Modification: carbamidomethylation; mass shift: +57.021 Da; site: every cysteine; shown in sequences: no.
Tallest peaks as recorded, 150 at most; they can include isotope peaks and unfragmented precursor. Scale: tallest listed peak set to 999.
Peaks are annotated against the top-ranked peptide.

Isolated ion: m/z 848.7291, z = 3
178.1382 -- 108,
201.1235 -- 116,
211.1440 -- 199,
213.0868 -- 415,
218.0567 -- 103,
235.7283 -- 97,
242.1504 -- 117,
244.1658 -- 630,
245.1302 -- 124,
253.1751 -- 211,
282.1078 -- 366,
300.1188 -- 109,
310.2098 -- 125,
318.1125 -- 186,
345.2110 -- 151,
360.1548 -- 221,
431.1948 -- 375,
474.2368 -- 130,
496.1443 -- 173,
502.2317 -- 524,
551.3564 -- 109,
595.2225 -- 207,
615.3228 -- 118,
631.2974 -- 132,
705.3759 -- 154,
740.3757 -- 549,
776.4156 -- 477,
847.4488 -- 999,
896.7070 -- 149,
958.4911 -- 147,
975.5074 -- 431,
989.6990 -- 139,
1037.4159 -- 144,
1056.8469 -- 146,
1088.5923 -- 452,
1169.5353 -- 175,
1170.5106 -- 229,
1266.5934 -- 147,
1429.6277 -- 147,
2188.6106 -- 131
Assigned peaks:
740.3757 → y_6
1169.5353 → y_9
318.1125 → b_3
431.1948 → b_4
502.2317 → b_5
615.3228 → b_6
474.2368 → a_5
360.1548 → internal PDF
Candidate peptides:
  ADMIAIPDFAAGAMENWGLMTYR: strong
Modifications: none
Elemental formula: C113H170N28O33S3
Calculated monoisotopic mass: 2543.1647 Da
Error: +0.3 ppm
Intensity explained: 24%
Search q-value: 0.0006
Protein: Aminopeptidase (NEMVEDRAFT_v1g179195, A7RL33)
Protein positions: 340-362
Species: Nematostella vectensis
Precursor neutral mass: 2543.165 Da
Order taken from the database: A1-M3, P7-M14, E15-W17, G18-R23

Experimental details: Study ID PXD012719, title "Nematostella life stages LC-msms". Species sampled: Nematostella vectensis. The protein sample was treated with trypsin for digestion. Measurements were performed with Q Exactive as the instrument. Processing: isotope clusters collapsed and converted to charge 1; other peaks left as measured.